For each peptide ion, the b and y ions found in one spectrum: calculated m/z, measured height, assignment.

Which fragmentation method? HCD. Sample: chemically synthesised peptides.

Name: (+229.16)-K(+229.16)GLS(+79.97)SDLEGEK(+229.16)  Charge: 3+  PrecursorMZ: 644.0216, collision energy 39
294.218,150 b1++
322.728,190 b2++
376.276,1000 y1
379.270,190 b3++
505.318,160 y2
562.340,690 y3
563.799,50 b6++
587.428,180 b1
691.382,270 y4
804.466,280 y5
919.493,50 y6
1006.525,70 y7

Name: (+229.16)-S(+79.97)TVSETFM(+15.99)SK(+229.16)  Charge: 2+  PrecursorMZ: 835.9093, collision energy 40
376.276,1000 y1
397.169,270 b1
463.308,730 y2
597.285,100 b3
610.343,50 y3
1074.534,50 y7

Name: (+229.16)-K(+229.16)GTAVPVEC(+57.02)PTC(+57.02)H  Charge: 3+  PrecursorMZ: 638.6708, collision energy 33
156.077,700 y1
294.218,10 b1++
316.107,340 y2
322.728,10 b2++
373.252,100 b3++
408.771,410 b4++
417.155,40 y3
458.305,1000 b5++
500.205,80 y8++
506.831,90 b6++
514.208,290 y4
556.366,390 b7++
587.428,30 b1
620.887,760 b8++
674.238,100 y5
700.902,650 b9++
745.497,30 b3
799.952,120 b11++
803.281,50 y6
816.534,140 b4
879.968,100 b12++
902.349,20 y7
915.603,350 b5
999.402,160 y8
1111.724,50 b7
1240.767,70 b8
1400.797,20 b9

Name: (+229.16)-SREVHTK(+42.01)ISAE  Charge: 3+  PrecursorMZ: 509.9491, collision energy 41
148.060,700 y1
219.098,230 y2
301.677,50 b3++
351.211,40 b4++
419.740,430 b5++
470.264,440 b6++
473.303,20 b2
555.317,1000 b7++
602.346,60 b3
611.859,130 b8++
655.375,80 b9++
701.414,60 b4
838.473,60 b5
939.521,80 b6

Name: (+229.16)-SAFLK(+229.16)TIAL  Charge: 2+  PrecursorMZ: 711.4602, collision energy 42
132.102,30 y1
203.139,30 y2
317.202,470 b1
388.239,580 b2
503.328,700 b5++
517.844,30 y7++
535.308,940 b3
553.363,120 y8++
553.852,1000 b6++
610.394,390 b7++
645.913,180 b8++
648.392,540 b4
774.529,210 y5
887.613,90 y6
1034.681,110 y7
1105.718,60 y8
1106.697,50 b6

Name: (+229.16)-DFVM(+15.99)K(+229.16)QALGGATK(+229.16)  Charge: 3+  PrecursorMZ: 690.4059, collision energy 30
345.197,590 b1
376.276,330 y1
477.323,210 y2
492.266,170 b2
548.361,100 y3
591.334,210 b3
605.382,210 y4
612.347,300 b6++
647.865,510 b7++
662.403,1000 y5
666.424,180 y9++
704.407,460 b8++
732.918,120 b9++
739.942,110 y10++
761.429,50 b10++
775.488,370 y6
796.947,90 b11++
846.525,330 y7
863.010,210 y12++
974.583,90 y8